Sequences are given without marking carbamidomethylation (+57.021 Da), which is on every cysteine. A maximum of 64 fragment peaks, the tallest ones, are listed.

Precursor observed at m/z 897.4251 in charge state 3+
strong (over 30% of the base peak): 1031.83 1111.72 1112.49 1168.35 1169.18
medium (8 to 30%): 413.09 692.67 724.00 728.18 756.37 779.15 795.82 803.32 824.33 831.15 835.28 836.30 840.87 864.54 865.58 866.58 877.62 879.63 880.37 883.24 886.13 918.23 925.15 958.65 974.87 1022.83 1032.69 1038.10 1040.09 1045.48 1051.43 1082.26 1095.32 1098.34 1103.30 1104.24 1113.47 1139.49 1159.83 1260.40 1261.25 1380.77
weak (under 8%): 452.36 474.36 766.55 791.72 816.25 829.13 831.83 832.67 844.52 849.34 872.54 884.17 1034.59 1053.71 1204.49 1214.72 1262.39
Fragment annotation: y4 = 474.36, y9 = 1098.34, y12++ +FEH = 756.37, y13++ +A = 791.72, y16++ +TTY = 974.87, y17++ +N = 1031.83, y18++ +C = 1111.72, y19++ +L = 1168.35, y19+++ = 779.15, b8 = 844.52, b13++ = 728.18, b5-NH3 = 452.36, b15++ or y21+++ = 840.87, y22+++ or y14-H2O++ = 864.54
Top candidate: VAGQLCNTTYAFEHSDQFFTEPK, probability 99%
Cleavages seen: 10 of 22; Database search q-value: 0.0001; Measured neutral mass: 2689.253 Da; Stretches of unproven order: V1-Q4, T9-Y10, F12-E13, S15-F19, T20-K23

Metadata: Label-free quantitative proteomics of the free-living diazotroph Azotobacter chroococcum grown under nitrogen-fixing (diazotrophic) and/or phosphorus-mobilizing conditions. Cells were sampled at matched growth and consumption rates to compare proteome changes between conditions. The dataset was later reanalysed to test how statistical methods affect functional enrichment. Recorded for this sample: organism: Azotobacter chroococcum; strain: NCIMB 8003; material: cells. The peptides result from digestion with trypsin. Note that the data were acquired on Orbitrap Fusion with CID fragmentation. Fragment masses are of low resolution, good to about 0.5 m/z.